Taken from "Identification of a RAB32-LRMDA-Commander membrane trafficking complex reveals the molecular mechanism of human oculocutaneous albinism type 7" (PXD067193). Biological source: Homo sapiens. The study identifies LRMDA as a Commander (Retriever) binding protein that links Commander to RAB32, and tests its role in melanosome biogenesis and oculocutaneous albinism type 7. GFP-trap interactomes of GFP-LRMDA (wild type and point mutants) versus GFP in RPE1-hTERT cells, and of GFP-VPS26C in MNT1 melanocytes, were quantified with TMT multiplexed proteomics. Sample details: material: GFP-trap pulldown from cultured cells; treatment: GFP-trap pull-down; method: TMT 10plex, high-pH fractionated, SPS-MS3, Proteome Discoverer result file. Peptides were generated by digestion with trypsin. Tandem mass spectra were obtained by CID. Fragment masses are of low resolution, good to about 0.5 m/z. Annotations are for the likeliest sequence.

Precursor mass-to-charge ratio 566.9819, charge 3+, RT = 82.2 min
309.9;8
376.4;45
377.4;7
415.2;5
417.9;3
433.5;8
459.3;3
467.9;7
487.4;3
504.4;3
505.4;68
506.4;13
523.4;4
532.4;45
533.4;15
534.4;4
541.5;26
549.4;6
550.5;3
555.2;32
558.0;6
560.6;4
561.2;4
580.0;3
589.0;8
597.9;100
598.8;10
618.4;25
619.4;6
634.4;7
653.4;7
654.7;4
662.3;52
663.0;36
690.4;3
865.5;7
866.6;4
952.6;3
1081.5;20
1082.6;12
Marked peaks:
ion	m/z
y(1)	376.4
y(2)	505.4
y(3)	618.4
y(3)++	309.9
y(5)++	417.9
b(4)	634.4
b(7)	865.5
b(7)++	433.5
b(8)	952.6
b(9)	1081.5
b(9)++	541.5
b(10)++	597.9
y(2)-H2O	487.4
b(8)-H2O++	467.9
b(9)-H2O++	532.4
b(10)-H2O++	589.0
b(11)++ or y(11)++	662.3
y(2) isotope	506.4
y(3) isotope	619.4
b(7) isotope	866.6
b(9) isotope	1082.6
Match: [TMT6plex]-FGVTSGSSELEK[TMT6plex] (secure)
Elemental formula: C69[13C]8H125N15[15N]2O25
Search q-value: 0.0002
Protein match: COMM domain-containing protein 7 (COMMD7, Q86VX2)
Neutral mass: 1697.924 Da
Order not fixed by the main ion series: F1-T4, S5-S7